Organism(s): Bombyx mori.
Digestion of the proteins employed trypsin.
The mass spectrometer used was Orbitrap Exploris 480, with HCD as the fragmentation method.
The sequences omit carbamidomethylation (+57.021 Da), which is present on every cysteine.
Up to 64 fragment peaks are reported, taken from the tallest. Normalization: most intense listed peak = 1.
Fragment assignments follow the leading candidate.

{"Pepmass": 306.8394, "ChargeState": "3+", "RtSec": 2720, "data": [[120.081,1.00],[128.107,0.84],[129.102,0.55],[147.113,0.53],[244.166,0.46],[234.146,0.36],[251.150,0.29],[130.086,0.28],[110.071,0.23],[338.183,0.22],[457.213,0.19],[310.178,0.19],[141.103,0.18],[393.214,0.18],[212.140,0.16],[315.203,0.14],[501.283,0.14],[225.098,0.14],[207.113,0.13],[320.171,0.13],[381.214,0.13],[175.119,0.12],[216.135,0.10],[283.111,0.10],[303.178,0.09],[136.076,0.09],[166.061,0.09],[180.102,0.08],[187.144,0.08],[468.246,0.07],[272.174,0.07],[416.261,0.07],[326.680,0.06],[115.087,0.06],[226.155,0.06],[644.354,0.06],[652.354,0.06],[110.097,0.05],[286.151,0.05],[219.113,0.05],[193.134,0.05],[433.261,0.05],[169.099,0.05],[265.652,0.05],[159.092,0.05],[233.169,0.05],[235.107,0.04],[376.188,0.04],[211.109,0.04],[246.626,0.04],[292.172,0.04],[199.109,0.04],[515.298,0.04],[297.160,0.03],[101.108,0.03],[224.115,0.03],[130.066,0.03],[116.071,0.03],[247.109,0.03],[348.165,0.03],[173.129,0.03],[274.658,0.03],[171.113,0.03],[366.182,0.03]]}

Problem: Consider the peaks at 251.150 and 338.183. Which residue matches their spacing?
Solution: Gap 87.033: serine (S), residue mass 87.032.

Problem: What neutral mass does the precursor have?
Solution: Evaluating 3 × (m/z − 1.00728) gives 917.496 Da.

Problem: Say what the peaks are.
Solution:
147.11 → y1 +K
234.15 → y2 +S
381.21 → y3 +F
468.25 → y4 +S
251.15 → b2 +IH
338.18 → b3 +S
129.10 → y1-H2O
130.09 → y1-NH3
216.14 → y2-H2O
320.17 → b3-H2O
433.26 → b4-H2O
101.11 → immonium K
110.07 → immonium H
120.08 → immonium F

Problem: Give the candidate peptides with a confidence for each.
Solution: IHSLSFSK, near certain, 99%

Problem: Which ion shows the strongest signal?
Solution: m/z 120.081 represents immonium F, namely the immonium ion of phenylalanine.

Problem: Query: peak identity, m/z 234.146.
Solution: At m/z 234.146: y2, corresponding to the last 2 residues (SK), charge 1+.